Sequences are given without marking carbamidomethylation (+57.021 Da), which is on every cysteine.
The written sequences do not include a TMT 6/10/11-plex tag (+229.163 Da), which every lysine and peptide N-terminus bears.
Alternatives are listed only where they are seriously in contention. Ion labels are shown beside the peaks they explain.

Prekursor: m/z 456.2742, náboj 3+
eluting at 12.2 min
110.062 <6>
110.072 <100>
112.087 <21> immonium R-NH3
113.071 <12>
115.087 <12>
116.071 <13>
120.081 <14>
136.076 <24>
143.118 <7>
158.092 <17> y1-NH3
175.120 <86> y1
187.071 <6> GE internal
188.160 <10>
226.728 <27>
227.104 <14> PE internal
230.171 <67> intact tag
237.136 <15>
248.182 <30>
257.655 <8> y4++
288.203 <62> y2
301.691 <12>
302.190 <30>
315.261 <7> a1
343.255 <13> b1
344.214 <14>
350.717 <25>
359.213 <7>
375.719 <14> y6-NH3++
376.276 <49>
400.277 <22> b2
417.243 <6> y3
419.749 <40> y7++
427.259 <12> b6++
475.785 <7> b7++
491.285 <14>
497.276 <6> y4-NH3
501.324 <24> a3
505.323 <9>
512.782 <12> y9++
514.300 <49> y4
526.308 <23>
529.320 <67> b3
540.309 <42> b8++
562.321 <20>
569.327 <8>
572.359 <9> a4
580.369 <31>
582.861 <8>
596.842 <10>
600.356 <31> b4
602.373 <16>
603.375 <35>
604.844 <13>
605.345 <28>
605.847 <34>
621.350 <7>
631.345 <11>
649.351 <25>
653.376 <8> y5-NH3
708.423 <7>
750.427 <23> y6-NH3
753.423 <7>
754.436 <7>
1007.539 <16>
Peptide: LGEAPRPELR
ID confidence: secure
PTMs: only the fixed ones
Theoretical neutral mass: 1365.7931 Da
Matched intensity: 48%
Neutral mass: 1365.801 Da
Stretches of unproven order: P5-R6

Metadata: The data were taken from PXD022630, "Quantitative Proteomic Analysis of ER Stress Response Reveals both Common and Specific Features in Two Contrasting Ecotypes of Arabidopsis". Sample origin: Arabidopsis thaliana. The sample: material: whole seedlings. Enzyme: trypsin. The measurements used Q Exactive as the mass spectrometer and HCD for fragmentation.